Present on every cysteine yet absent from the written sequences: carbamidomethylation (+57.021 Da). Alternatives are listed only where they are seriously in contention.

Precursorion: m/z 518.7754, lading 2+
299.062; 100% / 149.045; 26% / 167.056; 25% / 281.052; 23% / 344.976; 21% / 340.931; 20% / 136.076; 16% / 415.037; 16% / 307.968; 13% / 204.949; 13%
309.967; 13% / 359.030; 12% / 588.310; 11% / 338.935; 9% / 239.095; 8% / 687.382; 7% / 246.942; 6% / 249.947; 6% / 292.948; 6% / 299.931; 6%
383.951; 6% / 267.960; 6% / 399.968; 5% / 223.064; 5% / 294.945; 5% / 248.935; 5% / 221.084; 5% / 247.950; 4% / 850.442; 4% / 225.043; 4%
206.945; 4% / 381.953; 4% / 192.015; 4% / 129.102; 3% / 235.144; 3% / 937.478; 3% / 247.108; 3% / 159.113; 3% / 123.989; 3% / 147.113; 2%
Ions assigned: 588.31: y5; 687.38: y6; 850.44: y7; 937.48: y8; 159.11: a2; 136.08: Y immonium
Candidates, best first:
1. VSYVVENAR [fairly confident]
Mods: none | Elemental formula: C45H73N13O15 | Monoisotopic mass: 1035.5349 Da | Matched intensity: 10% | Bond coverage: 4 of 8 | Stretches of unproven order: V5-R9

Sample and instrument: Digestion of the proteins employed trypsin. These spectra were measured on Orbitrap Fusion. These are deconvoluted peaks, so an ion of higher charge, the precursor included, can appear at its 1+ m/z.